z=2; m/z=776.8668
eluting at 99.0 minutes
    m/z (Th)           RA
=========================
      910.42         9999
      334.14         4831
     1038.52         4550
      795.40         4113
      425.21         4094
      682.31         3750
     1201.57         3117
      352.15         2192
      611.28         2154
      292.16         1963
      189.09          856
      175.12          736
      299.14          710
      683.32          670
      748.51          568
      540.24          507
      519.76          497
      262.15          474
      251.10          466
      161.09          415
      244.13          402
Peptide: TSYYKDLAADYSR
ID confidence: 99%
Modifications: none
Error: -1.0 ppm
Explained intensity: 96%
Neutral mass: 1551.719 Da
Identified fragments: 910.42 (y8); 334.14 (b3-H2O); 1038.52 (y9); 795.40 (y7); 425.21 (y3); 682.31 (y6); 1201.57 (y10); 352.15 (b3); 611.28 (y5); 292.16 (int YK); 189.09 (b2); 175.12 (y1); 540.24 (y4); 519.76 (y9++); 262.15 (y2); 251.10 (int SY); 161.09 (a2); 244.13 (int KD)

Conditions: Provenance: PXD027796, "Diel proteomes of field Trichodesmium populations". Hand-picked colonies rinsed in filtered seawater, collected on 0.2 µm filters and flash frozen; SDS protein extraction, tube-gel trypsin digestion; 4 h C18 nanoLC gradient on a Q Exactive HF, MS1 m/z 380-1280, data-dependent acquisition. Digestion enzyme: trypsin. Instrument used: Q Exactive HF.